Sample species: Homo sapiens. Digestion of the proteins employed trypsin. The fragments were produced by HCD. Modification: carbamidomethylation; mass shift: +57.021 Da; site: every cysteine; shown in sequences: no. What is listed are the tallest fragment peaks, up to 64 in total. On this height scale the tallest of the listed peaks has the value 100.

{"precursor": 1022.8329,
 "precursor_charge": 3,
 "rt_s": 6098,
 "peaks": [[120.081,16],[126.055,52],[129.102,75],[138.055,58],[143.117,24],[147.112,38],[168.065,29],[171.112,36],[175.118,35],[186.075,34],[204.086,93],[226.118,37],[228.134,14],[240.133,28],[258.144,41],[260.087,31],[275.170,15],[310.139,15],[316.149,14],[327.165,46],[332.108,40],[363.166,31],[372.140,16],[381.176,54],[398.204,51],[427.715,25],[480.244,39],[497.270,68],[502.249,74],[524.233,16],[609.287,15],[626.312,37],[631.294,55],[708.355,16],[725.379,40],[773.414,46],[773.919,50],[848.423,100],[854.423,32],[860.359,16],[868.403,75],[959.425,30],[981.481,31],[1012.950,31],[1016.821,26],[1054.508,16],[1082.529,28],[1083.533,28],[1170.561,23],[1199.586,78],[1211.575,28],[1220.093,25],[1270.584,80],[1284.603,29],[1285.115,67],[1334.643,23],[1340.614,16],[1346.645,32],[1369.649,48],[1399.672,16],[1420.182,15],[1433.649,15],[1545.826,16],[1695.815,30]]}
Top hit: (+42.01)-QGTAVEVEAESLDPTVKPVDVGGDEPEEK (90%)
Molecular formula: C130H208N32O53; Calculated mass: 3065.4564 Da; Intensity explained: 35%; Cleavages seen: 12 of 28; Protein: Nuclear autoantigenic sperm protein (NASP, P49321); Location: 289-317; Species: Homo sapiens; Observed mass: 3065.477 Da; Order not shown by the fragments: Q1-G2, A4-V5, E8-D13, P14-K17, P18-D20, G22-D24, P26-E28
Ions assigned: [(129.102, "y1-H2O+"), (147.112, "y1+"), (258.144, "y2-H2O+"), (316.149, "y5++"), (502.249, "y4+"), (631.294, "y5+"), (848.423, "y16++"), (860.359, "y8+"), (959.425, "y9+"), (1016.821, "prec-H2O+++"), (1054.508, "b20++"), (1170.561, "y22++"), (1211.575, "y23-NH3++"), (1220.093, "y23++"), (1270.584, "y12+"), (1284.603, "y24++"), (1285.115, "y24++ isotope"), (1369.649, "y26++"), (1420.182, "y27++"), (1695.815, "y16+")]